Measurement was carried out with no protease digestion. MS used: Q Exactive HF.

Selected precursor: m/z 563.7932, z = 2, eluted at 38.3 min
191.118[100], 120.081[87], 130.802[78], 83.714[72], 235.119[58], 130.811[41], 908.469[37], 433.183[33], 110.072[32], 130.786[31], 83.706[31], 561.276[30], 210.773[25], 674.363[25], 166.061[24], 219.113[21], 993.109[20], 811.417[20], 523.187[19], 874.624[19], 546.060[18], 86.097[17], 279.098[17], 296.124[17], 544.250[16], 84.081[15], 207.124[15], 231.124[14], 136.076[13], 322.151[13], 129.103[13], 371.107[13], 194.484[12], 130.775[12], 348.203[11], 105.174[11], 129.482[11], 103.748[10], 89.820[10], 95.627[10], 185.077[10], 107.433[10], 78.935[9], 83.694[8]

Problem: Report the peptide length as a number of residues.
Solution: Length: 9 residues.

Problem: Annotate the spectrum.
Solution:
y2 296.12
y3 433.18
y4 561.28
y5 674.36
y6 811.42
y7 908.47
b2 219.11
y2-NH3 279.10
y4-NH3 544.25
a2 191.12
int. PH-CO 207.12
int. PH 235.12
int. PHI 348.20
imm(K-NH3) 84.08
imm(L/I) 86.10
imm(H) 110.07
imm(F) 120.08
imm(Y) 136.08

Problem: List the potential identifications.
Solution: AFPHIKHNY
Match confidence: very high, 99%
Next best: none

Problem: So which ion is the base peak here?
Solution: Identity of m/z 191.118: a2 - the first 2 residues (AF), charge 1+, minus CO.

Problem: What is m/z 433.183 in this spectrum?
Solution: m/z: 433.183 | Ion: y3 | Description: the last 3 residues (HNY), charge 1+

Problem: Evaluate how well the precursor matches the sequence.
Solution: Calc. m/z 563.7933, error -0.1 ppm.

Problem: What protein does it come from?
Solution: X-ray repair cross-complementing protein 5 (XRCC5, P13010), residues 408 to 416.